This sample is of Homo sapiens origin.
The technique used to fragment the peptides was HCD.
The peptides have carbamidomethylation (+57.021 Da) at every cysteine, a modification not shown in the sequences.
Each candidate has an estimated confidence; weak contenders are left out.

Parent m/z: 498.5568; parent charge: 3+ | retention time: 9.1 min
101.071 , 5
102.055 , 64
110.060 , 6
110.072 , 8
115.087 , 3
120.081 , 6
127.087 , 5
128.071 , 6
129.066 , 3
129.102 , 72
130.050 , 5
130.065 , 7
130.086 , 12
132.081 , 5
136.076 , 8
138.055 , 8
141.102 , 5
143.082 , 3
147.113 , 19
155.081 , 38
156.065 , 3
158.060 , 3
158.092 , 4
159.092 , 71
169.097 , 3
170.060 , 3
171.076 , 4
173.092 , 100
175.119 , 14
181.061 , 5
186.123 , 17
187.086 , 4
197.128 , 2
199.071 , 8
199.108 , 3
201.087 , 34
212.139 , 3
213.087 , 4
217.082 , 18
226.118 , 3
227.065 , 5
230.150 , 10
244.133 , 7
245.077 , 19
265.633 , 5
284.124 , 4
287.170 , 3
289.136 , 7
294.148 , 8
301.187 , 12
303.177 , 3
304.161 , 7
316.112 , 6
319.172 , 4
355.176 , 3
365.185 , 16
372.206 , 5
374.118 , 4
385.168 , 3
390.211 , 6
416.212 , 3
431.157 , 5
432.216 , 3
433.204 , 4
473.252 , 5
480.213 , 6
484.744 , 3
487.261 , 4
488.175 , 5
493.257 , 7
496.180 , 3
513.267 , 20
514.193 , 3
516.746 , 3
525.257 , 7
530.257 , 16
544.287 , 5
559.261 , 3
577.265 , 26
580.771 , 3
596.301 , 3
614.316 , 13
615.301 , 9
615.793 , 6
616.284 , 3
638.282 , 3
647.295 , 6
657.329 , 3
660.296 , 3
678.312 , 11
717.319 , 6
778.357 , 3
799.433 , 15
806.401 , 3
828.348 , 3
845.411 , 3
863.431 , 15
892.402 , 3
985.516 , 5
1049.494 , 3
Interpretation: AEDEWGKTPDAM[Oxidation]K, very high
Elemental formula: C63H96N16O24S; Precursor mass error: -1.2 ppm; Cleavages seen: 11 of 12; Protein: Ferritin light chain (FTL, P02792); Taxon: Homo sapiens; Measured neutral mass: 1492.649 Da
Identified fragments:
  173.092 a2
  129.102 y1-18
  159.092 immonium W
  102.055 immonium E
  201.087 b2
  577.265 y5
  513.267 y5-64
  147.113 y1
  365.185 y3
  799.433 y8-64
  863.431 y8
  614.316 y6-64
  301.187 y3-64
  130.086 y1-17
  678.312 y6
  230.150 y2-64
  294.148 y2
  493.257 y9-64^2
  525.257 y9^2
  289.136 y5^2
  316.112 b3
  647.295 y11^2
  480.213 y4
  431.157 DEW internal
  372.206 WGK internal
  488.175 DEWG internal
  985.516 y9-64
  473.252 WGKT internal
  374.118 EDE internal
  284.124 PDA internal
  806.401 y7
  416.212 y4-64
  385.168 TPDA internal
  516.746 y9-17^2
  580.771 y10-18^2
  287.170 GKT internal
  660.296 y6-18
  845.411 y8-18
  638.282 y11-18^2
  432.216 y8^2